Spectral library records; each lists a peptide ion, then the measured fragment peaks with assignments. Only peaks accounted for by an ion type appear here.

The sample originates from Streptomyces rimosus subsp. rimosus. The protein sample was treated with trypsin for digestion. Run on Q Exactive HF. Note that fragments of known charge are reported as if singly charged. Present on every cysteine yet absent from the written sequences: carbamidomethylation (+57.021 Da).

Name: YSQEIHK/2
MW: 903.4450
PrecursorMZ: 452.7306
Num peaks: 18
84.045 82 immonium E-H2O
84.082 447 immonium K-NH3
86.097 999 immonium L/I
101.072 103 immonium Q
110.072 491 immonium H
129.103 408 y1-H2O
130.086 85 y1-NH3
136.076 905 immonium Y
147.113 157 y1
223.108 128 a2
266.160 88 y2-H2O
284.172 132 y2
345.140 48 internal SQE
397.258 49 y3
444.223 48 precursor-NH3 2+
526.302 42 y4
637.333 41 y5-NH3
741.393 114 y6
P(correct): 0.99

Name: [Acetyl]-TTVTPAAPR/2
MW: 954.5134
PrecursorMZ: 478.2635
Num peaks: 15
70.066 875 immonium P
72.082 817 immonium V
74.061 378 immonium T
112.088 67 immonium R-NH3
158.093 63 y1-NH3
175.120 445 y1
227.103 315 b2-H2O
255.146 128 y2-NH3
302.172 78 internal TVT
326.173 122 b3-H2O
344.182 65 b3
414.250 65 y4
511.301 999 y5
612.348 584 y6
711.416 113 y7
P(correct): 0.99

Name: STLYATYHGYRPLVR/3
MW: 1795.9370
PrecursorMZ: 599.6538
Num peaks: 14
136.076 288 immonium Y
158.093 64 y1-NH3
161.092 82 a2
171.077 65 b2-H2O
175.120 386 y1
189.087 82 b2
284.161 158 b3-H2O
484.326 89 y4
1160.638 76 y9
1261.684 229 y10
1315.701 149 y11-NH3
1332.721 724 y11
1495.783 999 y12
1608.860 409 y13
P(correct): 0.99

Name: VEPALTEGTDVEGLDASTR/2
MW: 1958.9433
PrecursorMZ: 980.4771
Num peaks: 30
141.103 119 internal PA-CO
169.098 459 internal PA
175.120 102 y1
201.124 125 a2
229.119 159 b2
282.182 335 internal PAL
326.172 81 b3
363.200 51 y3
383.230 138 internal PALT
397.210 97 b4
434.237 301 y4
510.296 86 b5
512.275 104 internal PALTE
549.263 128 y5
719.370 290 y7
848.413 320 y8
947.482 292 y9
1013.478 62 b10
1062.509 254 y10
1163.558 215 y11
1202.562 57 y12-H2O
1220.578 809 y12
1331.607 60 y13-H2O
1349.622 546 y13
1432.661 145 y14-H2O
1450.670 999 y14
1563.754 341 y15
1634.804 51 y16
1713.833 303 y17-H2O
1731.844 786 y17
P(correct): 0.99

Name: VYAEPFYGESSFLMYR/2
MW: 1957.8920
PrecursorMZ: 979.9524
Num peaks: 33
136.076 178 immonium Y
173.092 16 internal AE-CO
175.120 68 y1
199.108 13 internal EP-CO
201.087 60 internal AE
207.113 21 internal YA-CO
227.103 20 internal EP
235.109 37 internal YA
235.145 200 a2
245.129 112 b2-H2O
263.140 320 b2
298.140 21 internal AEP
334.177 189 b3
338.184 28 y2
364.151 39 internal YAE
408.193 38 internal PFY
435.227 36 a4
463.222 32 b4
469.223 35 y3
582.310 19 y4
594.257 22 internal PFYGE
729.378 23 y5
816.408 44 y6
903.440 143 y7
1032.487 66 y8
1089.507 328 y9
1252.571 281 y10
1399.645 145 y11
1478.685 12 y12-H2O
1479.678 14 y12-NH3
1496.692 999 y12
1625.742 56 y13
1696.780 94 y14
P(correct): 0.99